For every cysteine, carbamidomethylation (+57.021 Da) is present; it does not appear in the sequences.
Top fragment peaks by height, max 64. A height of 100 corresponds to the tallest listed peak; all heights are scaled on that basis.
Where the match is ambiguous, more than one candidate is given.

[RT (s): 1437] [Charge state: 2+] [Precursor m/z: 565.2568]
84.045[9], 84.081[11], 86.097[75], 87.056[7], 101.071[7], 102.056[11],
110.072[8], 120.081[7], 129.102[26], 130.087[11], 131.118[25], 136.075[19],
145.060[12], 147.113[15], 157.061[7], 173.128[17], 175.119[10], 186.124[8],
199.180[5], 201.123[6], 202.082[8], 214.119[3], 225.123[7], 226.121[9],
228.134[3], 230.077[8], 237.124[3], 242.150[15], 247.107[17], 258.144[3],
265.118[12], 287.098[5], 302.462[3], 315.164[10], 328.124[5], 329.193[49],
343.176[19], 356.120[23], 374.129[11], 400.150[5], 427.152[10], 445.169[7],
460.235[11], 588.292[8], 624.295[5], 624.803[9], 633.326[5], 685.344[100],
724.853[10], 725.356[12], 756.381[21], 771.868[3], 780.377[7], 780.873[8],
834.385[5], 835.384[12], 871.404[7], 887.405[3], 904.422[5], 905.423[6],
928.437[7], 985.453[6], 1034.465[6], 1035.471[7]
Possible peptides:
#1 SGGGDAPQMPGR (prob. 0.99)
Mods: none
Precursor error: +0.7 ppm
Intensity explained: 43%
Backbone bonds with an ion: 9 of 11
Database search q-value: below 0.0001
Protein's organism: Nasonia vitripennis
Neutral mass: 1128.499 Da
Assigned peaks:
- 175.119: y1+
- 329.193: y3+
- 460.235: y4+
- 588.292: y5+
- 685.344: y6+
- 343.176: y6++
- 756.381: y7+
- 871.404: y8+
- 928.437: y9+
- 985.453: y10+
- 145.060: b2+
- 202.082: b3+
- 374.129: b5+
- 445.169: b6+
- 356.120: b5-H2O+
- 427.152: b6-H2O+
- 230.077: int GGD
- 287.098: int GGGD
- 84.045: imm(Q-NH3)
- 101.071: imm(Q)

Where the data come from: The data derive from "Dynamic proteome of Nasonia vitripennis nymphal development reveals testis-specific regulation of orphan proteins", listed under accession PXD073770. This sample is of Nasonia vitripennis origin. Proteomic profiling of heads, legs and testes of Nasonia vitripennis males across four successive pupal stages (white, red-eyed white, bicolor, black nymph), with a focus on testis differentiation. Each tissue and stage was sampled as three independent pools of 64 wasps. Enzymatic digestion was performed using trypsin. Spectrometer: Q Exactive HF.